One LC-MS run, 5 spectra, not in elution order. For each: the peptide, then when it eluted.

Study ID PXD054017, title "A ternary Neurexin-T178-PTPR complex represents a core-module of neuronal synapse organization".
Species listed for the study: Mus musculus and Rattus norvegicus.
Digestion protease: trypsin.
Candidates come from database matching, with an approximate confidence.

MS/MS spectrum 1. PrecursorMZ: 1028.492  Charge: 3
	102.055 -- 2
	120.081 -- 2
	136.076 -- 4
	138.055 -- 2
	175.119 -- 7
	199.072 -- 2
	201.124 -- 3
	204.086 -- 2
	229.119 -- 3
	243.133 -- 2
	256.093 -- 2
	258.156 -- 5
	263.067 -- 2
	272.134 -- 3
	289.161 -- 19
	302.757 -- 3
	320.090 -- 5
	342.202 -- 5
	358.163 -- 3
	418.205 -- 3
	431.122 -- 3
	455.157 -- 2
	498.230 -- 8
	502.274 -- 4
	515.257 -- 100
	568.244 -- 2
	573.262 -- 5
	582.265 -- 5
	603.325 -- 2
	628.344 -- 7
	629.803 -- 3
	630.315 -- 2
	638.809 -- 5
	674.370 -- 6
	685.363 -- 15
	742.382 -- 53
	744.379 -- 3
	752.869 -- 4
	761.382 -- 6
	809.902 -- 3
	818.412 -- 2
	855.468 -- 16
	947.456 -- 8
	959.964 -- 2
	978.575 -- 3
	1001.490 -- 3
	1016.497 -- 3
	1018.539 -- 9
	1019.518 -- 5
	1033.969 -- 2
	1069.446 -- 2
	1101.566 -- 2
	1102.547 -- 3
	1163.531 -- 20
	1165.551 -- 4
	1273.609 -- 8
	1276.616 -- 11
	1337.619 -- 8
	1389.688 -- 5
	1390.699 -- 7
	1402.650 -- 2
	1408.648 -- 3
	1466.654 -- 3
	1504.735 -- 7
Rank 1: RTPFTASGESEILDLEGDM[Oxidation]YLGGLPENR - very strong
Peaks accounted for:
	102.055 -- 2 (imm E)
	120.081 -- 2 (imm F)
	136.076 -- 4 (imm Y)
	138.055 -- 2 (?)
	175.119 -- 7 (y1)
	199.072 -- 2 (?)
	201.124 -- 3 (internal LD-CO)
	204.086 -- 2 (?)
	229.119 -- 3 (internal LD)
	243.133 -- 2 (b4-NH3^2)
	256.093 -- 2 (?)
	258.156 -- 5 (b2)
	263.067 -- 2 (internal DM[Oxidation])
	272.134 -- 3 (y2-NH3)
	289.161 -- 19 (y2)
	302.757 -- 3 (?)
	320.090 -- 5 (internal GDM[Oxidation])
	342.202 -- 5 (internal ILD)
	358.163 -- 3 (internal DLE)
	418.205 -- 3 (y3)
	431.122 -- 3 (?)
	455.157 -- 2 (?)
	498.230 -- 8 (y4-NH3)
	502.274 -- 4 (b4)
	515.257 -- 100 (y4)
	568.244 -- 2 (?)
	573.262 -- 5 (b11-H2O^2)
	582.265 -- 5 (b11^2)
	603.325 -- 2 (b5)
	628.344 -- 7 (y5)
	629.803 -- 3 (b12-H2O^2)
	630.315 -- 2 (?)
	638.809 -- 5 (b12^2)
	674.370 -- 6 (b6)
	685.363 -- 15 (y6)
	742.382 -- 53 (y7)
	744.379 -- 3 (b7-NH3)
	752.869 -- 4 (b14^2)
	761.382 -- 6 (b7)
	809.902 -- 3 (?)
	818.412 -- 2 (b8)
	855.468 -- 16 (y8)
	947.456 -- 8 (b9)
	959.964 -- 2 (b18^2)
	978.575 -- 3 (?)
	1001.490 -- 3 (y9-NH3)
	1016.497 -- 3 (b10-H2O)
	1018.539 -- 9 (y9)
	1019.518 -- 5 (?)
	1033.969 -- 2 (?)
	1069.446 -- 2 (?)
	1101.566 -- 2 (y10-CH4SO)
	1102.547 -- 3 (?)
	1163.531 -- 20 (b11)
	1165.551 -- 4 (y10)
	1273.609 -- 8 (y12-CH4SO)
	1276.616 -- 11 (b12)
	1337.619 -- 8 (y12)
	1389.688 -- 5 (b13)
	1390.699 -- 7 (b13+i)
	1402.650 -- 2 (y13-CH4SO)
	1408.648 -- 3 (?)
	1466.654 -- 3 (y13)
	1504.735 -- 7 (b14)
Retention time: 67.1 min

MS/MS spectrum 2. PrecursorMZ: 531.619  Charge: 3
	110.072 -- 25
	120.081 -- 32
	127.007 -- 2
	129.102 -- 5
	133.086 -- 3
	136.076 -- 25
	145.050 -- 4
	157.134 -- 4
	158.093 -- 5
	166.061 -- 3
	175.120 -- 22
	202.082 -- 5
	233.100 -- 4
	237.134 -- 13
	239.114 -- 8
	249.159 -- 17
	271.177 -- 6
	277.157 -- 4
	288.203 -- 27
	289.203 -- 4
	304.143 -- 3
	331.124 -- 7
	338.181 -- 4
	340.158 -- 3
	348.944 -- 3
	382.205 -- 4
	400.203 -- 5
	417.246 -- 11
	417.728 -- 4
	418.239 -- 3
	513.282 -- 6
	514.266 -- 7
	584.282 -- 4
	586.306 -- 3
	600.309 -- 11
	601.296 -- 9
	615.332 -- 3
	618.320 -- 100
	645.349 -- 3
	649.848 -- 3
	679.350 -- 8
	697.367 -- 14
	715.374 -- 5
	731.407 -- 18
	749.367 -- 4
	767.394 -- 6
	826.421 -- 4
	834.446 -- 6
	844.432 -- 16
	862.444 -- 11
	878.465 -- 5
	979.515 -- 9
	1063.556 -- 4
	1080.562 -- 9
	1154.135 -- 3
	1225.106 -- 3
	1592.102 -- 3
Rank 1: LYVHTTFISNEIR - very strong
Peaks accounted for:
	110.072 -- 25 (imm H)
	120.081 -- 32 (imm F)
	127.007 -- 2 (?)
	129.102 -- 5 (?)
	133.086 -- 3 (?)
	136.076 -- 25 (imm Y)
	145.050 -- 4 (?)
	157.134 -- 4 (?)
	158.093 -- 5 (y1-NH3)
	166.061 -- 3 (?)
	175.120 -- 22 (y1)
	202.082 -- 5 (internal SN)
	233.100 -- 4 (?)
	237.134 -- 13 (internal VH)
	239.114 -- 8 (internal HT)
	249.159 -- 17 (a2)
	271.177 -- 6 (y2-NH3)
	277.157 -- 4 (b2)
	288.203 -- 27 (y2)
	289.203 -- 4 (?)
	304.143 -- 3 (?)
	331.124 -- 7 (internal SNE)
	338.181 -- 4 (internal VHT)
	340.158 -- 3 (?)
	348.944 -- 3 (?)
	382.205 -- 4 (?)
	400.203 -- 5 (?)
	417.246 -- 11 (y3)
	417.728 -- 4 (?)
	418.239 -- 3 (?)
	513.282 -- 6 (b4)
	514.266 -- 7 (y4-NH3)
	584.282 -- 4 (?)
	586.306 -- 3 (?)
	600.309 -- 11 (y5-H2O)
	601.296 -- 9 (y5-NH3)
	615.332 -- 3 (?)
	618.320 -- 100 (y5)
	645.349 -- 3 (?)
	649.848 -- 3 (y11-H2O^2)
	679.350 -- 8 (?)
	697.367 -- 14 (b6-H2O)
	715.374 -- 5 (b6)
	731.407 -- 18 (y6)
	749.367 -- 4 (?)
	767.394 -- 6 (?)
	826.421 -- 4 (?)
	834.446 -- 6 (a7)
	844.432 -- 16 (b7-H2O)
	862.444 -- 11 (b7)
	878.465 -- 5 (y7)
	979.515 -- 9 (y8)
	1063.556 -- 4 (y9-NH3)
	1080.562 -- 9 (y9)
	1154.135 -- 3 (?)
	1225.106 -- 3 (?)
	1592.102 -- 3 (?)
Retention time: 49.9 min

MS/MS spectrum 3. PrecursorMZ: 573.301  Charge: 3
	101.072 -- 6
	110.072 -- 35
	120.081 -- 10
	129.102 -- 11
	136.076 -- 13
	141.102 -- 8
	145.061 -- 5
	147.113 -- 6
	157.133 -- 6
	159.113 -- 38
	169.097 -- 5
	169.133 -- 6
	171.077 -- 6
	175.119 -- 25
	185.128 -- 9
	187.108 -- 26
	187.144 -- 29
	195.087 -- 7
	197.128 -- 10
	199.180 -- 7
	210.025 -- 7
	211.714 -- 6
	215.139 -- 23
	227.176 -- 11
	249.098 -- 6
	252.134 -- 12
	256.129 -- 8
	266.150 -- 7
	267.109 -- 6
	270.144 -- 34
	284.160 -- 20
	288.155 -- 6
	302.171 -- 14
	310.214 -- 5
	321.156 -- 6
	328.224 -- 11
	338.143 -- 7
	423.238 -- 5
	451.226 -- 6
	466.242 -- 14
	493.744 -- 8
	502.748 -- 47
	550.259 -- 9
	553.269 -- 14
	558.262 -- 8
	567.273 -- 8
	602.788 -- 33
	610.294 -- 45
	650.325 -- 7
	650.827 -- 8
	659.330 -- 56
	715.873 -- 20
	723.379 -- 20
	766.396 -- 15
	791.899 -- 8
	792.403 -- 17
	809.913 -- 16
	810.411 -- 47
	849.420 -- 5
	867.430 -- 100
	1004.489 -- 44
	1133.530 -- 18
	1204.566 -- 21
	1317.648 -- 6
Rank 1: VSTLLAEHGSLGSGAYR - very strong
Peaks accounted for:
	101.072 -- 6 (?)
	110.072 -- 35 (imm H)
	120.081 -- 10 (?)
	129.102 -- 11 (?)
	136.076 -- 13 (imm Y)
	141.102 -- 8 (?)
	145.061 -- 5 (internal GS)
	147.113 -- 6 (?)
	157.133 -- 6 (internal LA-CO)
	159.113 -- 38 (a2)
	169.097 -- 5 (b2-H2O)
	169.133 -- 6 (?)
	171.077 -- 6 (?)
	175.119 -- 25 (y1)
	185.128 -- 9 (internal LA)
	187.108 -- 26 (b2)
	187.144 -- 29 (internal TL-CO)
	195.087 -- 7 (internal HG)
	197.128 -- 10 (internal TL-H2O)
	199.180 -- 7 (internal LL-CO)
	210.025 -- 7 (?)
	211.714 -- 6 (?)
	215.139 -- 23 (internal TL)
	227.176 -- 11 (internal LL)
	249.098 -- 6 (internal EH-H2O)
	252.134 -- 12 (?)
	256.129 -- 8 (?)
	266.150 -- 7 (?)
	267.109 -- 6 (internal EH)
	270.144 -- 34 (b3-H2O)
	284.160 -- 20 (internal STL-H2O)
	288.155 -- 6 (b3)
	302.171 -- 14 (internal STL)
	310.214 -- 5 (internal TLL-H2O)
	321.156 -- 6 (y2-NH3)
	328.224 -- 11 (internal TLL)
	338.143 -- 7 (internal AEH)
	423.238 -- 5 (?)
	451.226 -- 6 (internal LAEH)
	466.242 -- 14 (y4)
	493.744 -- 8 (y10-H2O^2)
	502.748 -- 47 (y10^2)
	550.259 -- 9 (?)
	553.269 -- 14 (y5)
	558.262 -- 8 (y11-H2O^2)
	567.273 -- 8 (y11^2)
	602.788 -- 33 (y12^2)
	610.294 -- 45 (y6)
	650.325 -- 7 (y13-H2O^2)
	650.827 -- 8 (y13-H2O^2+i)
	659.330 -- 56 (y13^2)
	715.873 -- 20 (y14^2)
	723.379 -- 20 (y7)
	766.396 -- 15 (y15^2)
	791.899 -- 8 (?)
	792.403 -- 17 (y8-H2O)
	809.913 -- 16 (y16^2)
	810.411 -- 47 (y8)
	849.420 -- 5 (y9-H2O)
	867.430 -- 100 (y9)
	1004.489 -- 44 (y10)
	1133.530 -- 18 (y11)
	1204.566 -- 21 (y12)
	1317.648 -- 6 (y13)
Retention time: 42.9 min

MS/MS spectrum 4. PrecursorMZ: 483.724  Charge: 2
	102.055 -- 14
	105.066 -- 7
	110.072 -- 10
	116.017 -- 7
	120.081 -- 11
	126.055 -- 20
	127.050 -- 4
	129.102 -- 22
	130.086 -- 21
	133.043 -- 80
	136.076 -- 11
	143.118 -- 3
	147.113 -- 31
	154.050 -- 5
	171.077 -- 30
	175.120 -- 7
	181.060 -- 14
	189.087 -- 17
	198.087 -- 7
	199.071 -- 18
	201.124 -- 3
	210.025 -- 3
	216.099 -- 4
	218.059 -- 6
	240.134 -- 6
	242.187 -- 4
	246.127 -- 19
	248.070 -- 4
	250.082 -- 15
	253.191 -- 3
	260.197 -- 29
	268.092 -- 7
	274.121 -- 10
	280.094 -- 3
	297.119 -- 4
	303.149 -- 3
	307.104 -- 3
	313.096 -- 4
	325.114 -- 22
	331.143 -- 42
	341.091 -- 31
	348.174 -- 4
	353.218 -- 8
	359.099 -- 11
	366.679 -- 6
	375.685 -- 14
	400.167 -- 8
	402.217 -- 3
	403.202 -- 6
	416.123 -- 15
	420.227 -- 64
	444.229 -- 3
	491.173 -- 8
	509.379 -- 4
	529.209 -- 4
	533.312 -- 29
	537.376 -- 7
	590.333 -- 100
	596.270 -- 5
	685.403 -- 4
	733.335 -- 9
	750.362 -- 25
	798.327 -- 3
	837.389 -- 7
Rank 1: ESC[Carbamidomethyl]GLC[Carbamidomethyl]LK - very strong
Peaks accounted for:
	102.055 -- 14 (a1)
	105.066 -- 7 (?)
	110.072 -- 10 (?)
	116.017 -- 7 (?)
	120.081 -- 11 (?)
	126.055 -- 20 (?)
	127.050 -- 4 (?)
	129.102 -- 22 (y1-H2O)
	130.086 -- 21 (y1-NH3)
	133.043 -- 80 (imm C(cam))
	136.076 -- 11 (?)
	143.118 -- 3 (?)
	147.113 -- 31 (y1)
	154.050 -- 5 (?)
	171.077 -- 30 (?)
	175.120 -- 7 (?)
	181.060 -- 14 (?)
	189.087 -- 17 (a2)
	198.087 -- 7 (?)
	199.071 -- 18 (b2-H2O)
	201.124 -- 3 (?)
	210.025 -- 3 (?)
	216.099 -- 4 (?)
	218.059 -- 6 (internal C[Carbamidomethyl]G)
	240.134 -- 6 (?)
	242.187 -- 4 (y2-H2O)
	246.127 -- 19 (internal LC[Carbamidomethyl]-CO)
	248.070 -- 4 (internal SC[Carbamidomethyl])
	250.082 -- 15 (?)
	253.191 -- 3 (?)
	260.197 -- 29 (y2)
	268.092 -- 7 (?)
	274.121 -- 10 (internal LC[Carbamidomethyl])
	280.094 -- 3 (?)
	297.119 -- 4 (?)
	303.149 -- 3 (?)
	307.104 -- 3 (?)
	313.096 -- 4 (?)
	325.114 -- 22 (?)
	331.143 -- 42 (internal C[Carbamidomethyl]GL)
	341.091 -- 31 (?)
	348.174 -- 4 (?)
	353.218 -- 8 (?)
	359.099 -- 11 (b3-H2O)
	366.679 -- 6 (?)
	375.685 -- 14 (y6^2)
	400.167 -- 8 (?)
	402.217 -- 3 (y3-H2O)
	403.202 -- 6 (y3-NH3)
	416.123 -- 15 (b4-H2O)
	420.227 -- 64 (y3)
	444.229 -- 3 (internal GLC[Carbamidomethyl]L)
	491.173 -- 8 (internal C[Carbamidomethyl]GLC[Carbamidomethyl])
	509.379 -- 4 (?)
	529.209 -- 4 (b5-H2O)
	533.312 -- 29 (y4)
	537.376 -- 7 (?)
	590.333 -- 100 (y5)
	596.270 -- 5 (?)
	685.403 -- 4 (?)
	733.335 -- 9 (y6-NH3)
	750.362 -- 25 (y6)
	798.327 -- 3 (?)
	837.389 -- 7 (y7)
Retention time: 32.5 min

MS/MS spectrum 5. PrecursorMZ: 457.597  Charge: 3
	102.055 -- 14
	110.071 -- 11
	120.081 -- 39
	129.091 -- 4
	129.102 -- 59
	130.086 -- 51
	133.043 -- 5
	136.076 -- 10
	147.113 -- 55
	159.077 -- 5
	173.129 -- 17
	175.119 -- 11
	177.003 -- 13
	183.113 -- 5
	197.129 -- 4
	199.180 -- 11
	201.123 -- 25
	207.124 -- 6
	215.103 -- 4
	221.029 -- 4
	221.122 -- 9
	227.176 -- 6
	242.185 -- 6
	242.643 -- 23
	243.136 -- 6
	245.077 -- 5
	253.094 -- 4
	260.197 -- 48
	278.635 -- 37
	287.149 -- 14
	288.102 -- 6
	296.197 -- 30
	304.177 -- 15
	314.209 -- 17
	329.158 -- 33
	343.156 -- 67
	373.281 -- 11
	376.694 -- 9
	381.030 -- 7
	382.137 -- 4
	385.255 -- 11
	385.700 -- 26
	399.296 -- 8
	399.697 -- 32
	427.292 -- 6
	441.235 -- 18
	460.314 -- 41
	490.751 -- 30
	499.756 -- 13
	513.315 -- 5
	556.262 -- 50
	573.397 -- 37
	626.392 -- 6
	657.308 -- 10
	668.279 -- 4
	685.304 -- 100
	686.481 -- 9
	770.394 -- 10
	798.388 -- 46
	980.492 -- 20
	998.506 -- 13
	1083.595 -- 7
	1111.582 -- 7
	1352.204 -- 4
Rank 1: FRHDEIISLLK - very strong
Peaks accounted for:
	102.055 -- 14 (imm E)
	110.071 -- 11 (imm H)
	120.081 -- 39 (imm F)
	129.091 -- 4 (?)
	129.102 -- 59 (y1-H2O)
	130.086 -- 51 (y1-NH3)
	133.043 -- 5 (?)
	136.076 -- 10 (?)
	147.113 -- 55 (y1)
	159.077 -- 5 (?)
	173.129 -- 17 (internal IS-CO)
	175.119 -- 11 (?)
	177.003 -- 13 (?)
	183.113 -- 5 (internal IS-H2O)
	197.129 -- 4 (?)
	199.180 -- 11 (internal II-CO)
	201.123 -- 25 (internal IS)
	207.124 -- 6 (?)
	215.103 -- 4 (?)
	221.029 -- 4 (?)
	221.122 -- 9 (b3^2)
	227.176 -- 6 (internal II)
	242.185 -- 6 (y2-H2O)
	242.643 -- 23 (?)
	243.136 -- 6 (internal EI)
	245.077 -- 5 (internal DE)
	253.094 -- 4 (internal HD)
	260.197 -- 48 (y2)
	278.635 -- 37 (b4^2)
	287.149 -- 14 (b2-NH3)
	288.102 -- 6 (?)
	296.197 -- 30 (internal IIS-H2O)
	304.177 -- 15 (b2)
	314.209 -- 17 (internal IIS)
	329.158 -- 33 (?)
	343.156 -- 67 (b5^2)
	373.281 -- 11 (y3)
	376.694 -- 9 (?)
	381.030 -- 7 (?)
	382.137 -- 4 (internal HDE)
	385.255 -- 11 (?)
	385.700 -- 26 (?)
	399.296 -- 8 (?)
	399.697 -- 32 (b6^2)
	427.292 -- 6 (internal IISL)
	441.235 -- 18 (b3)
	460.314 -- 41 (y4)
	490.751 -- 30 (b8-H2O^2)
	499.756 -- 13 (b8^2)
	513.315 -- 5 (?)
	556.262 -- 50 (b4)
	573.397 -- 37 (y5)
	626.392 -- 6 (?)
	657.308 -- 10 (a5)
	668.279 -- 4 (b5-NH3)
	685.304 -- 100 (b5)
	686.481 -- 9 (y6)
	770.394 -- 10 (a6)
	798.388 -- 46 (b6)
	980.492 -- 20 (b8-H2O)
	998.506 -- 13 (b8)
	1083.595 -- 7 (a9)
	1111.582 -- 7 (b9)
	1352.204 -- 4 (?)
Retention time: 52.0 min